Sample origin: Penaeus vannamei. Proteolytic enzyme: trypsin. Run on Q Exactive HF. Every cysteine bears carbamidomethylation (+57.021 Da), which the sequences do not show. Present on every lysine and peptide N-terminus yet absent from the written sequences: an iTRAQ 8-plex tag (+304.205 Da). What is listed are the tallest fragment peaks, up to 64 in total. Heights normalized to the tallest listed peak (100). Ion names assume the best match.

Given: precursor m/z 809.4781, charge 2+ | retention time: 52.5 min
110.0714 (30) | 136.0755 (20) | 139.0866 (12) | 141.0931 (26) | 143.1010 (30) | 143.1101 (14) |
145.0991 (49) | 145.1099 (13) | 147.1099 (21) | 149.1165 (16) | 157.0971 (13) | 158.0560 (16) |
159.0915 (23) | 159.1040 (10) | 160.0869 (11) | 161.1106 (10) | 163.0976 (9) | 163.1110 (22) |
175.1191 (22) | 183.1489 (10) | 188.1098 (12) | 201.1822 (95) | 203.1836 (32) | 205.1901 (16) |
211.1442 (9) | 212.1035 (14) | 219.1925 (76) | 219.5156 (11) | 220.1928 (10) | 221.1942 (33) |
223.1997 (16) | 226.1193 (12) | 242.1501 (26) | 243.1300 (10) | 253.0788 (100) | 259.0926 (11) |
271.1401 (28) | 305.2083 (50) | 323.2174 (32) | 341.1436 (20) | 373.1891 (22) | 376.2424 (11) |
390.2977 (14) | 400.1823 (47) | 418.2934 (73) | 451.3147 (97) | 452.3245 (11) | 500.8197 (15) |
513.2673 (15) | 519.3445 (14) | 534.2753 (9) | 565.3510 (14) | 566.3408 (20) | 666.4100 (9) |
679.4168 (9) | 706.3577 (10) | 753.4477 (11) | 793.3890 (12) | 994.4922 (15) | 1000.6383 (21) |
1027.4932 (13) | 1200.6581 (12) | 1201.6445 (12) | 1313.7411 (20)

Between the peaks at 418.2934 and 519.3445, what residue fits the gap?
The peaks are 101.0511 apart, matching threonine (T) with residue mass 101.0477.

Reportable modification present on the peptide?
None to report.

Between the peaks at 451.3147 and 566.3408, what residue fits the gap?
Gap 115.0261: aspartate (D), residue mass 115.0269.

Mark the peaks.
451.3147 is y1, 566.3408 is y2, 679.4168 is y3, 1200.6581 is y7, 418.2934 is b1, 519.3445 is b2, 666.4100 is b3, 753.4477 is b4, 390.2977 is a1, 159.0915 is W immonium, 305.2083 is intact tag

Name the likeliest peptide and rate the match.
ITFSWLDK
Match confidence: firm

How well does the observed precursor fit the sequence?
Since the calculated m/z is 809.4767, the error works out to +1.8 ppm.

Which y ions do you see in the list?
y1, y2, y3 and y7.

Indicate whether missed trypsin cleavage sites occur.
Zero missed sites.